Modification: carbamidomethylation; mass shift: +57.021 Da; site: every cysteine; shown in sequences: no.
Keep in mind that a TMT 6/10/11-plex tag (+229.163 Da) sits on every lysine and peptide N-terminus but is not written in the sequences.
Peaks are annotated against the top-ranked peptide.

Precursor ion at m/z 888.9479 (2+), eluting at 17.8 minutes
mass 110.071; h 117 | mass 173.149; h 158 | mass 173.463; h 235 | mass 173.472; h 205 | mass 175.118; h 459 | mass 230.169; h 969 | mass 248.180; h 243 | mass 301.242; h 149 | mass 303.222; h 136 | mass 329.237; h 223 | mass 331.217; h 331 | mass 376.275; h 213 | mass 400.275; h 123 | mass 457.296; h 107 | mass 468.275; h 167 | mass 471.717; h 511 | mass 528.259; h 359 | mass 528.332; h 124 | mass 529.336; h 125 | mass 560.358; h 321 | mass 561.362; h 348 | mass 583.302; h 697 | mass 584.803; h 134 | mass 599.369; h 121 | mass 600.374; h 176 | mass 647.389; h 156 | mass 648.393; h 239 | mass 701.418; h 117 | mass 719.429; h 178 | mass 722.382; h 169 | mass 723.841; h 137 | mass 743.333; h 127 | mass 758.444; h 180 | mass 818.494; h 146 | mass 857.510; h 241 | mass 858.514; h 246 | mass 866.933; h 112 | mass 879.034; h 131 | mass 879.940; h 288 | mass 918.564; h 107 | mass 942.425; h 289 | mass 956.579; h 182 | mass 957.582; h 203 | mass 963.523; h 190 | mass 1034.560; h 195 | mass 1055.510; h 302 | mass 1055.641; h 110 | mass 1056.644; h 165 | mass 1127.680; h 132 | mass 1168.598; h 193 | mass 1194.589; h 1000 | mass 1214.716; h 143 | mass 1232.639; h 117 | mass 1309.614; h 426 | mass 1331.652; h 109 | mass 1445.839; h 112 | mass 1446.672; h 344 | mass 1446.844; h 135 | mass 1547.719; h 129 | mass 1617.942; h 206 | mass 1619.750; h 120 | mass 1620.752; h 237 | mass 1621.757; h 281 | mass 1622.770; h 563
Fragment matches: 1194.589 is y11; 230.169 is cleaved tag; 583.302 is b3; 471.717 is b7^2; 175.118 is y1; 1309.614 is y12; 528.259 is b8^2; 1446.672 is y13; 331.217 is b1; 1055.510 is b8; 942.425 is b7; 879.940 is p-18^2; 1034.560 is y10; 1168.598 is b9; 963.523 is y9; 722.382 is y6; 468.275 is b2; 723.841 is y13^2; 303.222 is a1; 584.803 is b9^2; 743.333 is b4; 110.071 is imm H; 1331.652 is b10
Peptide: THDCAGAILYAAER - 0.99
Mods: only the fixed ones
Elemental formula: C73[13C]4H122N21[15N]O24S
Theoretical neutral mass: 1775.8828 Da
Error: -0.9 ppm
Share of listed intensity explained: 50%
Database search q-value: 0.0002
Protein: Isovaleryl-CoA dehydrogenase-like protein (CTHT_0013310, G0S1E5)
Protein positions: 366-379
Protein's organism: Chaetomium thermophilum
Precursor neutral mass: 1775.881 Da

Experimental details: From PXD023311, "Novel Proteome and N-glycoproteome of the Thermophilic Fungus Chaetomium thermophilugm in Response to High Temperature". Taxon: Thermochaetoides thermophila. Conditions of this sample: strain: CGMCC 3.17990; material: mycelium; medium: CCM medium; time: 3 days growth; temperature: 30, 50 and 55 °C mixed in one TMT set; fraction: 10. Digestion: trypsin. The fragmentation method was HCD, and the measurements were made on Q Exactive Plus.